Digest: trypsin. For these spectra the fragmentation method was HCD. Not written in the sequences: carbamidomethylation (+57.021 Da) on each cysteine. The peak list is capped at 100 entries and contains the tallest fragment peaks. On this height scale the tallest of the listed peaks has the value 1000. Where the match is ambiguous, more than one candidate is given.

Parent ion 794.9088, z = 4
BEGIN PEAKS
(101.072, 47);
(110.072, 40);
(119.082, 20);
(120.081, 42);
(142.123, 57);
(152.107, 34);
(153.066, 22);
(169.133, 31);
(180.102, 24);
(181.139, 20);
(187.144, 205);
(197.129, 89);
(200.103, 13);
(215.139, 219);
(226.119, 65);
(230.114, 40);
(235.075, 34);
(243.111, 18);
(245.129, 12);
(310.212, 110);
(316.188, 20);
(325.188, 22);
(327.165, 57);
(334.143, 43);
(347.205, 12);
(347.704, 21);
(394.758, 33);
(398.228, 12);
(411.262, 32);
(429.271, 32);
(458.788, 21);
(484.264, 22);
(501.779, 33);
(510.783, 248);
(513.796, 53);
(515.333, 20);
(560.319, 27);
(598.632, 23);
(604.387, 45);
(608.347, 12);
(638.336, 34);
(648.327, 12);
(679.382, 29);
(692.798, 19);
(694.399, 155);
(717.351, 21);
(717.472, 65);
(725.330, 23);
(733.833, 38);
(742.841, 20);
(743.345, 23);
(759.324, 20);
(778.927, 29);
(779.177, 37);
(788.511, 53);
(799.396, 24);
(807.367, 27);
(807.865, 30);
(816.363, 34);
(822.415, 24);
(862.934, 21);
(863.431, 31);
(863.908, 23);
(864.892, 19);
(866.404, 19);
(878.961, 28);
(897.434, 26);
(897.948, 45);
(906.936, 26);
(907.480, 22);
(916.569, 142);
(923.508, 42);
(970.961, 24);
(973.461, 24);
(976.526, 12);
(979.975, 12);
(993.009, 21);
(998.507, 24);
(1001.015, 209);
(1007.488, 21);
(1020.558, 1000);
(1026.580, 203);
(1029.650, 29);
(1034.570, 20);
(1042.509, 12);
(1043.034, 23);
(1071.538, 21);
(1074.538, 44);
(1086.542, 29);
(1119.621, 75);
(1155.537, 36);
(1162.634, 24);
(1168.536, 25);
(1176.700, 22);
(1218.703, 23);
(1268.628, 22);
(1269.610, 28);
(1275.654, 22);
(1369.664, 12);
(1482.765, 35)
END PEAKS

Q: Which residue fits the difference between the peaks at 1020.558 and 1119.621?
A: The gap comes to 99.063. The residue that fits is valine (V), residue mass 99.068.

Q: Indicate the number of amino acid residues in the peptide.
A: Its length is 27 residues.

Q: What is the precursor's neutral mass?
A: In daltons, 3175.606, from (m/z − 1.00728) × 4.

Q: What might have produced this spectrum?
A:
1) LTITQFMNHPWINQSM(+15.99)VVPQTPLHTAR [99%]

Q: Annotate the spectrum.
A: 1020.558: y9, 510.783: y9²⁺, 215.139: b2, 187.144: a2, 694.399: y6, 310.212: b3-H2O, 197.129: b2-H2O, 1119.621: y10, 226.119: int. PQ, 327.165: int. PQT, 101.072: Imm-Q, 334.143: int. SM(+15.99)V, 120.081: Imm-F, 923.508: y8, 110.072: Imm-H, 230.114: int. TQ, 1482.765: b12, 235.075: int. SM(+15.99), 501.779: y9-H2O²⁺, 411.262: b4-H2O, 429.271: b4, 863.431: b14²⁺+i, 1086.542: b9, 560.319: y10²⁺, 970.961: b16-H2O²⁺, 1218.703: y11, 325.188: int. VPQ, 484.264: y4, 347.704: y6²⁺, 862.934: b14²⁺, 316.188: int. TIT, 243.111: int. NQ, 347.205: y3, 979.975: b16²⁺, 1369.664: b11, 398.228: y7²⁺

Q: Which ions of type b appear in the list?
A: b2, b4, b9, b11, b12, b14 and b16.

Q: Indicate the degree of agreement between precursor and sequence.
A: The m/z calculates to 794.9088, so the error is +0.1 ppm.